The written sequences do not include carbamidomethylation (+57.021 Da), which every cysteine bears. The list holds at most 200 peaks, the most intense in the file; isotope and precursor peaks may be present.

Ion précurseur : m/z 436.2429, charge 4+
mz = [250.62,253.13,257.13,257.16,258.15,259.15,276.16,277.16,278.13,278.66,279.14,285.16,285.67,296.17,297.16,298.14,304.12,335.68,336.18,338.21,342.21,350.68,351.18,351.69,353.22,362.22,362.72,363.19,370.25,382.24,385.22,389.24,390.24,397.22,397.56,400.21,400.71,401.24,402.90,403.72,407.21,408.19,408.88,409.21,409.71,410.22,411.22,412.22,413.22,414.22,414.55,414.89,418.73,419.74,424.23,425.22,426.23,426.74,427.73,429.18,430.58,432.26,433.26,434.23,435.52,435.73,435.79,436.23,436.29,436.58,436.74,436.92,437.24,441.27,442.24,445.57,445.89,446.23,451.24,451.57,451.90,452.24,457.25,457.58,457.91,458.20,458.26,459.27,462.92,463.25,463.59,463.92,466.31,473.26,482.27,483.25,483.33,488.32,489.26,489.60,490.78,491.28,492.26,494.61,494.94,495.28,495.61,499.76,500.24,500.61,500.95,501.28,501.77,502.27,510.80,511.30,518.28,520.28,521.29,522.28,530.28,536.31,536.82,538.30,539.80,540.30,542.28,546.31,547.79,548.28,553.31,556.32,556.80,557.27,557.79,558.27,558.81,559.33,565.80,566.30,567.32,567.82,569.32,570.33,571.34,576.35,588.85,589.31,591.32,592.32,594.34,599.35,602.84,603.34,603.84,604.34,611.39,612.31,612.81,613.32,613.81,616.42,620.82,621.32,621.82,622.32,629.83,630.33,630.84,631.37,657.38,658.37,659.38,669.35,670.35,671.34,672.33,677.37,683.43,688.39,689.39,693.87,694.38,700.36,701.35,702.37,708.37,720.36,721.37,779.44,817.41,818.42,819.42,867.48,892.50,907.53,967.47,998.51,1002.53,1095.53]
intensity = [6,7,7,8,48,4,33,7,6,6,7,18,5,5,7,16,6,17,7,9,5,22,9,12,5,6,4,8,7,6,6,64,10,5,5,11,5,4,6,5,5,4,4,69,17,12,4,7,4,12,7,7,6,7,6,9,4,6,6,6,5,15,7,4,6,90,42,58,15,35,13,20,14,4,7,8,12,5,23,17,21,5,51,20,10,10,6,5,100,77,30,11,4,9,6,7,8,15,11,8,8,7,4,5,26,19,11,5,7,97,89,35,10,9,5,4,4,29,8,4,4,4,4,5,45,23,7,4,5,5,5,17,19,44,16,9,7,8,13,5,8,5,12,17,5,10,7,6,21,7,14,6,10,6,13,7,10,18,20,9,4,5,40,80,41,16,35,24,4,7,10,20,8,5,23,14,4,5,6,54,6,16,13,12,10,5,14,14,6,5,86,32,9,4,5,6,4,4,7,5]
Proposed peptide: EILKQQGKPEAMLEK (prob. 0.50) / ELLKQQGKPEAMLEK (prob. 0.50)
Mass alone cannot separate the I and L versions.
Matched peaks under the best match: y12^3 at 462.92, y13^3 at 500.61, y13^3 isotope at 500.95, y7 at 817.41, y11-NH3^2 at 621.32, y12^3 isotope at 463.25, y7^2 at 409.21, y3 at 389.24, y2-H2O at 258.15, y11-NH3^2 isotope at 621.82, y11-H2O^2 at 620.82, y11^2 at 629.83, y13^3 2nd isotope at 501.28, y2 at 276.16, y7 isotope at 818.42, y12^3 2nd isotope at 463.59, y4 at 520.28, y11^2 isotope at 630.33, y5 at 591.32, y10-H2O^2 at 556.80, y7^2 isotope at 409.71, internal-PEA at 298.14, y11-NH3^2 2nd isotope at 622.32, y12^2 at 693.87, y6 at 720.36, y10^2 at 565.80, y12^2 isotope at 694.38, y7^2 2nd isotope at 410.22, y12^3 3rd isotope at 463.92, y3 isotope at 390.24, y9^2 at 501.77, b11-H2O^2 at 602.84, y7 2nd isotope at 819.42, b3-H2O at 338.21, y8^2 at 473.26, y4-H2O at 502.27, internal-KQ at 257.16, y4 isotope at 521.29, b10-H2O^2 at 567.32, internal-ILKQ at 483.33, y9 at 1002.53, internal-LKQ at 370.25, y5 isotope at 592.32, y2 isotope at 277.16, internal-KQQG at 442.24, internal-QQ at 257.13, internal-GKPE at 412.22, y6 isotope at 721.37, b11-H2O^2 isotope at 603.34, internal-PEAM at 429.18, y10^2 isotope at 566.30, b12^2 at 677.37, b7-H2O at 779.44, b10-H2O^2 isotope at 567.82, y11^2 2nd isotope at 630.84, b4-H2O at 466.31, y2-H2O isotope at 259.15

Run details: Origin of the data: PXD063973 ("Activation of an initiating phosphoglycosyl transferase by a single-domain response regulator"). The biological material was derived from Myxococcus xanthus DK 1622. Sample conditions: strain: DK1622 background; material: cells. The digest was prepared with trypsin. The peptide ions were fragmented by HCD; the mass spectrometer was Orbitrap Exploris 480.